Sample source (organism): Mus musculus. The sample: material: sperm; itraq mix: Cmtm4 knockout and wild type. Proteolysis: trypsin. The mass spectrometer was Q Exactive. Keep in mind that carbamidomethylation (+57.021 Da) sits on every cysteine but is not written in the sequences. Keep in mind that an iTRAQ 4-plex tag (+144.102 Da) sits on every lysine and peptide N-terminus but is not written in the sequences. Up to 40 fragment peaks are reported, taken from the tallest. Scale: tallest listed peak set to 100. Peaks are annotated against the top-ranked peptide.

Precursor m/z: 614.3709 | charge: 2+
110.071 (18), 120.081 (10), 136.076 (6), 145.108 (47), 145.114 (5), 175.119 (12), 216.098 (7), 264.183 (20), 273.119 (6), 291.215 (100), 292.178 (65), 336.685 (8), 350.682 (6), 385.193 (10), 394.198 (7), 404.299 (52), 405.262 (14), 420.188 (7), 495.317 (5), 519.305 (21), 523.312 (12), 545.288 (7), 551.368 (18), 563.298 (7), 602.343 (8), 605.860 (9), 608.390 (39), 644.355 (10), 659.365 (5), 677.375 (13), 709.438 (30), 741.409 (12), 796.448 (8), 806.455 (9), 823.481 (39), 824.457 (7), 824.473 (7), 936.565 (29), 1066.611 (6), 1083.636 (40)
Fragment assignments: immonium F (120.081), tag ion (145.108), a(1) (264.183), int(NGT) (273.119), y(1) (291.215), b(1) (292.178), y(2) (404.299), b(2) (405.262), int(NGTF) (420.188), b(3) (519.305), y(3) (551.368), p-NH3++ (605.860), b(5)-H2O (659.365), b(5) (677.375), y(5) (709.438), y(6)-NH3 (806.455), y(6) (823.481), y(7) (936.565)
ID: FLNGTFLK (confidence 60%) / LFNGTFLK (confidence 15%) / something else (confidence 25%)